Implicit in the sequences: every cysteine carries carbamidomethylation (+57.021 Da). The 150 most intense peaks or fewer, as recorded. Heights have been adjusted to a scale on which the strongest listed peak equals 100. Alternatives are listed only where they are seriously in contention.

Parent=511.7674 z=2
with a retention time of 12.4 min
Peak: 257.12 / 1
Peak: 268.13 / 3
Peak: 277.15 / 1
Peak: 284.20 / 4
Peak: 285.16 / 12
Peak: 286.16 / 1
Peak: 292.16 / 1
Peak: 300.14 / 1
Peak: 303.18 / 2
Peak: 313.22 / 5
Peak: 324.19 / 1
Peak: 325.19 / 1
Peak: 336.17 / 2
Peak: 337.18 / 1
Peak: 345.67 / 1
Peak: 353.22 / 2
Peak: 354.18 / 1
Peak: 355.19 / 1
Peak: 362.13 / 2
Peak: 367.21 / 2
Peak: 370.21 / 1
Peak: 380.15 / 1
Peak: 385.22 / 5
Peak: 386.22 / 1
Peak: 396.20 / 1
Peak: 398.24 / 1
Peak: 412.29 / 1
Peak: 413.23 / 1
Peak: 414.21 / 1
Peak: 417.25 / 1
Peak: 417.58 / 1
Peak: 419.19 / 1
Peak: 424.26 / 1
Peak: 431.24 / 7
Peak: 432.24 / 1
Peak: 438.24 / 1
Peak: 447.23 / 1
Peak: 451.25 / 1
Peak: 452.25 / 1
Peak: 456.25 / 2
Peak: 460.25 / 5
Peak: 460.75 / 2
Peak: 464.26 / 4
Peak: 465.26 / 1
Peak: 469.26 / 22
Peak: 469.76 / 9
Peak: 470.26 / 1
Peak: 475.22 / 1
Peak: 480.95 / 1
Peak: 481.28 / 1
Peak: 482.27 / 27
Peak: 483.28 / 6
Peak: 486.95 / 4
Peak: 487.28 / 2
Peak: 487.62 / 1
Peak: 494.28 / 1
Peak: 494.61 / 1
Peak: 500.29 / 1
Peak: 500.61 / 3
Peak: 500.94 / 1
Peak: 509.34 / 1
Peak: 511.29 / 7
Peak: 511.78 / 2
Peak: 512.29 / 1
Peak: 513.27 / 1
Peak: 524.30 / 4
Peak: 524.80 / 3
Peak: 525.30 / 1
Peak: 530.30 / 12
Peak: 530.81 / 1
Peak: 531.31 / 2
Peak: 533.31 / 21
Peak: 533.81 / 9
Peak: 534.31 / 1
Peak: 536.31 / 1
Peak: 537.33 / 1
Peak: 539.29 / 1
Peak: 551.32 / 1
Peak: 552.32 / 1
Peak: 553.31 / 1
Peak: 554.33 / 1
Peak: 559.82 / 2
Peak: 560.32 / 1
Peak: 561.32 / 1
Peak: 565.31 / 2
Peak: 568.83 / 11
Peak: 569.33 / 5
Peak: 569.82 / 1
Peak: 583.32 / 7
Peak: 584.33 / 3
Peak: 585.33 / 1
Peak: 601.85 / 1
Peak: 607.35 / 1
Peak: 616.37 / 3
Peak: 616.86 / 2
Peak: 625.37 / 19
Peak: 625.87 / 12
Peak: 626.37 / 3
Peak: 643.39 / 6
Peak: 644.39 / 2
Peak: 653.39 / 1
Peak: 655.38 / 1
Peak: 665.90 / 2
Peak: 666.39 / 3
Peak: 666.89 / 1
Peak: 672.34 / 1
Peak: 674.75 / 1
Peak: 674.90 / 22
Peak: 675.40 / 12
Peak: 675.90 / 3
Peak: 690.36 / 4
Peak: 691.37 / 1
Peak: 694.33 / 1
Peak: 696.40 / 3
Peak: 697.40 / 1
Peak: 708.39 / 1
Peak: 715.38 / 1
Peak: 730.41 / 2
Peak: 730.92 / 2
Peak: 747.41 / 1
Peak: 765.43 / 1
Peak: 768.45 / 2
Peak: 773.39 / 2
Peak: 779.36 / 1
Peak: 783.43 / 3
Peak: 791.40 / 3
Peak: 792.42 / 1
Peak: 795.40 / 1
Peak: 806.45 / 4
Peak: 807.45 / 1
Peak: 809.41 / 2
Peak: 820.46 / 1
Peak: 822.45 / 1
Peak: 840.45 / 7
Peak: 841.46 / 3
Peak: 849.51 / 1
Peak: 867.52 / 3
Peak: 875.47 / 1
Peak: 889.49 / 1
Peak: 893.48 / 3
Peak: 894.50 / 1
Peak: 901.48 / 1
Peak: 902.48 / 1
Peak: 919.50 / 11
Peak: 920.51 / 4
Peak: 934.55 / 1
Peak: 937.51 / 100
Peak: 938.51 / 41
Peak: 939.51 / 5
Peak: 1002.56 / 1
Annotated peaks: y2 303.18 | y3 431.24 | y4 530.30 | y5 643.39 | y6 806.45 | y7 893.48 | b3 380.15 | y3-H2O 413.23 | y3-NH3 414.21 | y7-H2O 875.47 | y7-H2O++ 438.24 | b3-H2O 362.13 | b4-H2O 475.22 | y3 isotope 432.24 | y4 isotope 531.31 | y5 isotope 644.39 | y6 isotope 807.45
Possible sequences:
- ESYLVQQR [0.90]
Elemental formula: C44H71N13O15
Calculated monoisotopic mass: 1021.5193 Da
Precursor error: +1.0 ppm
Bond coverage: 6 of 7
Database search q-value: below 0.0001
Measured neutral mass: 1021.520 Da
Order not shown by the fragments: Q7-R8
Likely co-fragmented peptide: GQVLAKPGSITPHTK (3+), giving b3 285.16 | y3 385.22 | b4 398.24 | y4 482.27 | y5 583.32 | y6 696.40 | y7 783.43 | y8 840.45 | y9 937.51

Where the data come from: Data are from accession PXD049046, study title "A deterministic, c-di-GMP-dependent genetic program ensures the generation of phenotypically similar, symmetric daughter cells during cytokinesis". Organism(s): Myxococcus xanthus. Recorded for this sample: material: cells; treatment: biotin 100 µM and cephalexin 35 µg/ml; time: 4 h; medium: 1% CTT liquid medium; extract: streptavidin enrichment of biotinylated proteins, on-bead tryptic digest. The peptides come from proteins digested with trypsin. Peptides were fragmented with HCD and the spectra were recorded on Orbitrap Exploris 480.